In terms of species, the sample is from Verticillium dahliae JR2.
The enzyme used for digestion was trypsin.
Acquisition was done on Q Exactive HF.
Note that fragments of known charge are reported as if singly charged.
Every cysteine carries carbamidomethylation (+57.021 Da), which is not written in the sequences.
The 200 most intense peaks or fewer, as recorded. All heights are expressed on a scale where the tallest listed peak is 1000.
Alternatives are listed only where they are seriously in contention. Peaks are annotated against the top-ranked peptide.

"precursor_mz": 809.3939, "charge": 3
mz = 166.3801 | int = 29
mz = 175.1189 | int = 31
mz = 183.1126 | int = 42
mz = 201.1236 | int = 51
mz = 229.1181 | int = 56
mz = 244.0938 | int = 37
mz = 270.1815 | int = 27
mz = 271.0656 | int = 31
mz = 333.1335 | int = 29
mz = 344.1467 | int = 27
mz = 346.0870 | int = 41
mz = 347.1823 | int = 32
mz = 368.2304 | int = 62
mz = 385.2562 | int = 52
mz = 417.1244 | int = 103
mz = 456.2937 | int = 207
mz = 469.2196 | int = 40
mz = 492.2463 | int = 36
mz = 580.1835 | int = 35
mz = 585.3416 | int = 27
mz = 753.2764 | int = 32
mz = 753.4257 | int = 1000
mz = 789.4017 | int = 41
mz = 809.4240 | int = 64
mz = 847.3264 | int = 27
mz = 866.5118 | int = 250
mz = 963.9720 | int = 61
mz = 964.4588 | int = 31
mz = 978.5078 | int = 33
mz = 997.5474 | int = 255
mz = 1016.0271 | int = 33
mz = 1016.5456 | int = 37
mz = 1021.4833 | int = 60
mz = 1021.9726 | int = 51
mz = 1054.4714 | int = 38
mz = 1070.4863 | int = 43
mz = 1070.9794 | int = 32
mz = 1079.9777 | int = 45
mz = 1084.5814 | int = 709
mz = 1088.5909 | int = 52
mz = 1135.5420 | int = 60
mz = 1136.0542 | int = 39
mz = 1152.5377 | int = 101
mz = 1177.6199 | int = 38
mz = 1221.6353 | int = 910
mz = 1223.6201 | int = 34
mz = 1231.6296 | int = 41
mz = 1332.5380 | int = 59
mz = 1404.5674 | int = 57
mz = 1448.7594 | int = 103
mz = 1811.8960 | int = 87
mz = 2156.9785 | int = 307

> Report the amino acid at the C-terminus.
The residue is arginine (R).

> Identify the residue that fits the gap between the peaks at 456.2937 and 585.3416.
With a residue mass of 129.0426, glutamate (E) matches the gap of 129.0479.

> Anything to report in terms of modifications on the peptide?
No modification to report.

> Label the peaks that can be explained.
{"175.1189": "y1+", "201.1236": "int(ID-CO)", "229.1181": "int(ID)", "244.0938": "int(EN)", "270.1815": "b3+", "344.1467": "int(IDD)", "346.0870": "int(DDD)", "368.2304": "y3-NH3+", "385.2562": "y3+", "417.1244": "int(DDDA)", "456.2937": "y4+", "469.2196": "int(IHSM)", "585.3416": "y5+", "753.4257": "y7+", "789.4017": "y14++", "866.5118": "y8+", "963.9720": "y17++", "997.5474": "y9+", "1021.4833": "y18++", "1070.4863": "y19-NH3++", "1070.9794": "y19-NH3++ isotope", "1084.5814": "y10+", "1135.5420": "y20++", "1221.6353": "y11+", "1448.7594": "y13+", "1811.8960": "y16+", "2156.9785": "y19+"}

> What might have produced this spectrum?
GVIDDDAYENIHSMLPAEAPLR
Match probability: 99%
Alternatives: none found

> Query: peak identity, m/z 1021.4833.
m/z 1021.4833: y18++, the last 18 residues (DDAYENIHSMLPAEAPLR), charge 2+.

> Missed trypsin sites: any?
Zero.

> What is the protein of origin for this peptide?
SH3 domain-containing protein (BJF96_g2548, A0AA45APF3), residues 28 to 49; number of other genes with the same peptide: 1.

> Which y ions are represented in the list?
y1, y3, y4, y5, y7, y8, y9, y10, y11, y13, y14, y16, y17, y18, y19 and y20.